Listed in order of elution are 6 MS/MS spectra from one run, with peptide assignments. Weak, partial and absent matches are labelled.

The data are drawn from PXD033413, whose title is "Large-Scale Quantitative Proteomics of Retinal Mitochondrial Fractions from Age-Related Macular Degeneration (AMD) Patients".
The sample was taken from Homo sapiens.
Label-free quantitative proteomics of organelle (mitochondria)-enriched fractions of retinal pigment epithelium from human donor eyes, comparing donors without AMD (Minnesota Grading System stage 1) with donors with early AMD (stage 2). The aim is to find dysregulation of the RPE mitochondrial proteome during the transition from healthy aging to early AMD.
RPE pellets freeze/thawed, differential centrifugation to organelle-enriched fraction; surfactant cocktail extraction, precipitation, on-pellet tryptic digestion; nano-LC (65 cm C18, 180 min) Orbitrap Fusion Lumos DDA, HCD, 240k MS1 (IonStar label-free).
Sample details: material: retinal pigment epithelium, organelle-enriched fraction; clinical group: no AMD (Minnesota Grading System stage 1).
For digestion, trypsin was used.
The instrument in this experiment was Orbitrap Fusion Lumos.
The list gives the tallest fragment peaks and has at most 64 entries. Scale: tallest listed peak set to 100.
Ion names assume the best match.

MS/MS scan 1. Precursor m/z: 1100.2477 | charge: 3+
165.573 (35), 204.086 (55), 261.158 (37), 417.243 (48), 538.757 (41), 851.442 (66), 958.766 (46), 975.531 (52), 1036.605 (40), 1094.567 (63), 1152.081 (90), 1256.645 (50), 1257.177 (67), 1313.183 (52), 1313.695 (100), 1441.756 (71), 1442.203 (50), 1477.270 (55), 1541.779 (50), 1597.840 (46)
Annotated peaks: y4 = 417.243; y15 = 1597.840; b8 = 975.531; b14²⁺ = 851.442; b22²⁺ = 1256.645; b23²⁺ +L = 1313.183; b25²⁺ +QE = 1441.756; b26²⁺ +A = 1477.270; p-NH3³⁺ = 1094.567; b23²⁺ isotope = 1313.695
Top hit: RTPLQHELPAWSERPPTFGTPLLQEAQAK (60%)

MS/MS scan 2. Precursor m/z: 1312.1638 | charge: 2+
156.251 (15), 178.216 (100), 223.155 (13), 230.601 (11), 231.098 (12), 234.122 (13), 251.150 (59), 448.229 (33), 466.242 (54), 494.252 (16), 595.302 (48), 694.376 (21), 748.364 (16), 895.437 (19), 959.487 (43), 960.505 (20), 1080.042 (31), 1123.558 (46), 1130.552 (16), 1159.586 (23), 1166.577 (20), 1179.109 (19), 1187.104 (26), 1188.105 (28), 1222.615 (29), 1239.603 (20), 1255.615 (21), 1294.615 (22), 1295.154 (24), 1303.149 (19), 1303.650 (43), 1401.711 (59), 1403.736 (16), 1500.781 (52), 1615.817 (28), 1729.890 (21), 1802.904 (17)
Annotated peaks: y4 = 494.252; y5 +T = 595.302; y6 +V = 694.376; y8 +HQ = 959.487; y14 = 1401.711; y15 +V = 1500.781; y16 +D = 1615.817; y24²⁺ = 1187.104; y25²⁺ +H = 1255.615; b2 +LH = 251.150; b5 +GGT = 466.242; b8 +PAN = 748.364; b9 +F = 895.437; b11 +LD = 1123.558; b12 +V = 1222.615; b5-H2O = 448.229; a2 = 223.155; p-H2O²⁺ = 1303.149; p-NH3²⁺ = 1303.650; internal TE = 231.098
Top hit: LHGGTPANFLDVGGGATVHQVTEAFK (90%)
Mass error: -2.3 ppm
Intensity explained: 61%
Bonds covered: 12 of 25
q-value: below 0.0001
Taxon: Homo sapiens
Order not fixed by the main ion series: G3-T5, P6-N8, G13-V18, H19-Q20, E23-K26

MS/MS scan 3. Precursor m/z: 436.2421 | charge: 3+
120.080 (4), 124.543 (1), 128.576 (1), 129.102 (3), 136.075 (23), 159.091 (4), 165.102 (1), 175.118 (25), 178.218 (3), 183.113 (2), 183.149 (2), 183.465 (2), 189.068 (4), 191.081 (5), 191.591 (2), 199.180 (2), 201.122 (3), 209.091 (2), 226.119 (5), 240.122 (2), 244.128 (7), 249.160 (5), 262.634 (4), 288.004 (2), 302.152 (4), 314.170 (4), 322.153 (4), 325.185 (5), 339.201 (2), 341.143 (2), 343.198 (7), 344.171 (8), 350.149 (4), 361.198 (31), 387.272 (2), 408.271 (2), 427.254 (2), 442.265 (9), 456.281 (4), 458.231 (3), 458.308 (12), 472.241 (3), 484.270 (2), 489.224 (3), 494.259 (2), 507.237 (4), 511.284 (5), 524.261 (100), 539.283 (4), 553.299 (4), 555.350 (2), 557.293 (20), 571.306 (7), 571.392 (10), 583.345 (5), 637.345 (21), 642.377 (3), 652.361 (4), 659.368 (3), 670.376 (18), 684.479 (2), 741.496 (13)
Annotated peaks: y1 +R = 175.118; y2 +W = 361.198; y3 +Y = 524.261; y3²⁺ = 262.634; y4 +L = 637.345; b2 +DK = 244.128; b3 +V = 343.198; b4 +V = 442.265; b5 +D = 557.293; b6 +L = 670.376; y2-NH3 = 344.171; y3-NH3 = 507.237; b2-H2O = 226.119; b3-H2O = 325.185; b5-H2O = 539.283; b6-H2O = 652.361; a6 = 642.377; internal VVD = 314.170; internal YW-CO = 322.153; internal YW = 350.149; internal VVDL = 427.254; immonium Y = 136.075; immonium W = 159.091
Top hit: DKVVDLLYWR (99%)
Mass error: -2.8 ppm
Intensity explained: 70%
Bonds covered: 8 of 9
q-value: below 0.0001
Taxon: Homo sapiens
Order not fixed by the main ion series: D1-K2

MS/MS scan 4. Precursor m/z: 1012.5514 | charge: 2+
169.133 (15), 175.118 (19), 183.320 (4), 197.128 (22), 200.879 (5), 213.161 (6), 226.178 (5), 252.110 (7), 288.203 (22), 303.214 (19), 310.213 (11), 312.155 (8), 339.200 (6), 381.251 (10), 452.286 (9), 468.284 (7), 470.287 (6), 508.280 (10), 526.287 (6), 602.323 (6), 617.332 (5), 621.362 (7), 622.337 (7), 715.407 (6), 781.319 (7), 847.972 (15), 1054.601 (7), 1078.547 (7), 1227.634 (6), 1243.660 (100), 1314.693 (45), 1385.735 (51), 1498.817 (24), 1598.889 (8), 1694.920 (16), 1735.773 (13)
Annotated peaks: y10 = 1243.660; y10²⁺ = 622.337; y11 +A = 1314.693; y12 +A = 1385.735; y13 +I = 1498.817; y15 +PV = 1694.920; y15²⁺ = 847.972; b5 = 526.287; y4-NH3 = 468.284; b3-H2O = 312.155; b5-H2O = 508.280; b6-H2O = 621.362; b11-H2O = 1078.547; internal PV-CO = 169.133; internal PV = 197.128; internal VI = 213.161; internal LPV = 310.213; internal PQI = 339.200; internal PVIA = 381.251; internal PVIAA = 452.286
Top hit: ESLPVIAAPSMWTRPQIK (90%)
Mass error: -2.1 ppm
Intensity explained: 72%
Bonds covered: 5 of 17
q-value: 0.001
Taxon: Homo sapiens
Order not fixed by the main ion series: E1-L3, P4-V5, P9-K18

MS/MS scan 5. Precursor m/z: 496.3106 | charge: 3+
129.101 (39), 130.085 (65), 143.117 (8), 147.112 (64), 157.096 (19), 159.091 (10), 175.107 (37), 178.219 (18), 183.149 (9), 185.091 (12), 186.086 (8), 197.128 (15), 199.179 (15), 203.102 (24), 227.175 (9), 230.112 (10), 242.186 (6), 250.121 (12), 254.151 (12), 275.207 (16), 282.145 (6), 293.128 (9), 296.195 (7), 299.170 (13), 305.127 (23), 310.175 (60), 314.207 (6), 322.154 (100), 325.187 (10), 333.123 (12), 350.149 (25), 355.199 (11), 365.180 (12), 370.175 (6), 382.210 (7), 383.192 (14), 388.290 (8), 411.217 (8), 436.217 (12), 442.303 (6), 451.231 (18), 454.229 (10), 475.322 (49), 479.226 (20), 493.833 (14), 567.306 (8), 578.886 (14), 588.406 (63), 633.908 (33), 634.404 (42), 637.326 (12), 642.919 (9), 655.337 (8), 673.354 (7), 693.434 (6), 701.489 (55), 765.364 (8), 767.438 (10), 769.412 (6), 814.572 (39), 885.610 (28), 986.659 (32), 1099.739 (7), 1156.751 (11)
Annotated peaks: y1 +K = 147.112; y2 +K = 275.207; y3 +L = 388.290; y4 +S = 475.322; y5 +L = 588.406; y6 +L = 701.489; y7 +L = 814.572; y8 +A = 885.610; y9 +T = 986.659; y9²⁺ = 493.833; y10 +L = 1099.739; y11 +G = 1156.751; y11²⁺ = 578.886; y12²⁺ +Q = 642.919; y13²⁺ +T = 693.434; b2 +TT = 203.102; b7 = 673.354; y1-H2O = 129.101; y1-NH3 = 130.085; y12-H2O²⁺ = 633.908; y12-NH3²⁺ = 634.404; b2-H2O = 185.091; b4-H2O = 370.175; b7-H2O = 655.337; b8-NH3 = 769.412; a2 = 175.107; internal QG = 186.086; internal LL-CO = 199.179; internal LL = 227.175; internal TQ = 230.112; internal LK = 242.186; internal LLS-H2O = 296.195; internal QGL = 299.170; internal LLS = 314.207; internal LSLK = 442.303
Top hit: TTQGLTALLLSLKK (99%)
Mass error: -2.1 ppm
Intensity explained: 61%
Bonds covered: 13 of 13
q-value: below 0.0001
Taxon: Homo sapiens
Order not fixed by the main ion series: none

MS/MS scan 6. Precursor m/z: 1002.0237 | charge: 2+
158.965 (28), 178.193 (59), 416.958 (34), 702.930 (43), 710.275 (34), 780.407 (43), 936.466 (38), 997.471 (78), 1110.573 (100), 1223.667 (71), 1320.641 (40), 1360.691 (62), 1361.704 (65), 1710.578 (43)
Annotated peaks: y8 = 997.471; y9 +L = 1110.573; y10 +I = 1223.667; y11 +H = 1360.691; b6 = 780.407; y15-H2O²⁺ = 936.466; y11 isotope = 1361.704
Top hit: IWTELHILSQFMDTLR (90%)
Mass error: -0.9 ppm
Intensity explained: 62%
Bonds covered: 4 of 15
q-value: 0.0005
Taxon: Homo sapiens
Order not fixed by the main ion series: I1-L5, S9-R16